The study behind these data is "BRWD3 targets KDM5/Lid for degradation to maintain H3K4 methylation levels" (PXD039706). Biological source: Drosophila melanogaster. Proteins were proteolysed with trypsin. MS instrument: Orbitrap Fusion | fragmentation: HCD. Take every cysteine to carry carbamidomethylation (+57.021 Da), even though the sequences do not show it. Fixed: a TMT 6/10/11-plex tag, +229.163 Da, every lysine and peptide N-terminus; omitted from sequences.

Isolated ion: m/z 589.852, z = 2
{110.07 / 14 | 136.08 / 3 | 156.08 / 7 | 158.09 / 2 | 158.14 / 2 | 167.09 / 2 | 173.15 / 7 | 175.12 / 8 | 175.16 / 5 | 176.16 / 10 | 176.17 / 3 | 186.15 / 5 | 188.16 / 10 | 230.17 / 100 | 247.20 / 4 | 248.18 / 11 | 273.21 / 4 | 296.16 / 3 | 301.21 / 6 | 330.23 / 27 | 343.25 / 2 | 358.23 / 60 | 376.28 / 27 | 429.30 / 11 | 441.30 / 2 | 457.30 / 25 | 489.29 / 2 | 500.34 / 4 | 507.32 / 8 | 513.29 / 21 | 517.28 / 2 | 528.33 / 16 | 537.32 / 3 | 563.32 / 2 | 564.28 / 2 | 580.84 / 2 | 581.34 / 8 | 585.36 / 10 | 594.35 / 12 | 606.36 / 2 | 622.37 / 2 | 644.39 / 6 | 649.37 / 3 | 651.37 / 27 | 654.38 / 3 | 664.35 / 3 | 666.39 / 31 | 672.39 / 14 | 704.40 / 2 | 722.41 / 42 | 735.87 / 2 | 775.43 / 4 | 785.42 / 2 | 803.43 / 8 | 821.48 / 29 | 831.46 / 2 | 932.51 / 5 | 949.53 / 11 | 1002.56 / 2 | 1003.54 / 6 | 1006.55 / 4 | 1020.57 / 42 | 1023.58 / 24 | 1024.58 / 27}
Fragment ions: 376.28 [y_1 +K], 507.32 [y_2 +M], 594.35 [y_3 +S], 651.37 [y_4 +G], 722.41 [y_5 +A], 821.48 [y_6 +V], 358.23 [b_1 +Q], 457.30 [b_2 +V], 528.33 [b_3 +A], 585.36 [b_4 +G], 672.39 [b_5 +S], 803.43 [b_6 +M], 704.40 [y_5-H2O], 654.38 [b_5-H2O], 785.42 [b_6-H2O], 330.23 [a_1], 429.30 [a_2], 500.34 [a_3], 644.39 [a_5], 775.43 [a_6], 581.34 [precursor-NH3++], 230.17 [tag ion]
Top candidate: QVAGSMK (99%)
Molecular formula: C45[13C]8H93N11[15N]2O14S | Monoisotopic mass: 1177.6895 Da | Bonds covered: 6 of 6 | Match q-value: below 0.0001 | Protein match: ATP synthase subunit alpha, mitochondrial (blw, P35381) | Measured neutral mass: 1177.689 Da